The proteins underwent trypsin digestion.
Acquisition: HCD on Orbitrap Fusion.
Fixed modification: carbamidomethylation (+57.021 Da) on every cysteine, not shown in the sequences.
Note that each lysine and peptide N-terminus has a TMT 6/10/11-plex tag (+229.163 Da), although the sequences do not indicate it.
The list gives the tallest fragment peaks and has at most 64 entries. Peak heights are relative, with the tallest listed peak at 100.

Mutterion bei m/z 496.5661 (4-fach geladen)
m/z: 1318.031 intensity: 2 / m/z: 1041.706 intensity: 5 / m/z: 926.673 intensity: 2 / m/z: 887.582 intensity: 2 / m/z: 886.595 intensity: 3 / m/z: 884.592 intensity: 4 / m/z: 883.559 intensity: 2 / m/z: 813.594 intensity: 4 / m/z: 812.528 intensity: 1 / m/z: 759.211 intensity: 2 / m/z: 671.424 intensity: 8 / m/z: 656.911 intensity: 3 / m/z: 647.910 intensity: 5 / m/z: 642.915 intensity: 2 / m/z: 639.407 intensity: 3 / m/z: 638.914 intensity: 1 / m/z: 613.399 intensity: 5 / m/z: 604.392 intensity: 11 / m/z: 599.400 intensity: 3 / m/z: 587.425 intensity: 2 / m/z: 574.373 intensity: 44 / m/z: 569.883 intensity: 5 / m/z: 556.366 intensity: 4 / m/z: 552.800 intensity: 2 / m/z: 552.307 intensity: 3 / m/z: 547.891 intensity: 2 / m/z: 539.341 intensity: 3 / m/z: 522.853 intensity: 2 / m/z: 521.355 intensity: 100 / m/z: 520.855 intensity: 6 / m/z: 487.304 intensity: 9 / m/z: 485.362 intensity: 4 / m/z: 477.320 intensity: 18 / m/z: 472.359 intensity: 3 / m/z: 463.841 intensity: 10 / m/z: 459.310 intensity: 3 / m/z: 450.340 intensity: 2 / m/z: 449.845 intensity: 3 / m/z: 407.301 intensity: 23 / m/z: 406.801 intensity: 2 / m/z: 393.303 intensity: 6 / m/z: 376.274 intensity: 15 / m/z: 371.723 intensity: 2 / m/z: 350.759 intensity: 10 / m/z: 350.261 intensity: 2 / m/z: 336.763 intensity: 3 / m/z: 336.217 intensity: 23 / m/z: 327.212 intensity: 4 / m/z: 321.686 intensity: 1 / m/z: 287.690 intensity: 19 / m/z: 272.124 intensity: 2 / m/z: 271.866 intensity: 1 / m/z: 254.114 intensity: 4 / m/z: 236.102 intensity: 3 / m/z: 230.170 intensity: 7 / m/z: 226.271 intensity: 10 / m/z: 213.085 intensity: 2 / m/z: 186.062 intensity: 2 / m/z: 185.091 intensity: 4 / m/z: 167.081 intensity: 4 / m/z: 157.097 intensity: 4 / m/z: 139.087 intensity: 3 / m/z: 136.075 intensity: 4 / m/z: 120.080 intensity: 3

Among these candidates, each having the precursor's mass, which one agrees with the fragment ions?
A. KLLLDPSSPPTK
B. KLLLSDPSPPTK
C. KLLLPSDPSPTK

Final answer: A, KLLLDPSSPPTK. Matched fragment ions of the b and y series: 17 for A, 14 for B and 11 for C.

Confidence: very strong, 99%
Fragment matches: 521.355 (b5^2), 574.373 (y3), 336.217 (y4^2), 407.301 (b3^2), 287.690 (y3^2), 477.320 (y2), 376.274 (y1), 604.392 (b7-H2O^2), 463.841 (b4^2), 350.759 (b2^2), 671.424 (y4), 230.170 (cleaved tag), 569.883 (b6^2), 1041.706 (b5), 647.910 (b8-H2O^2), 613.399 (b7^2), 185.091 (int(PS)), 157.097 (int(PS-CO)), 327.212 (y4-H2O^2), 254.114 (int(PSS-H2O)), 813.594 (b3), 556.366 (y3-H2O), 167.081 (int(PS-H2O)), 459.310 (y2-H2O), 656.911 (b8^2), 213.085 (int(DP)), 926.673 (b4), 587.425 (b1), 272.124 (int(PSS)), 321.686 (y10^4)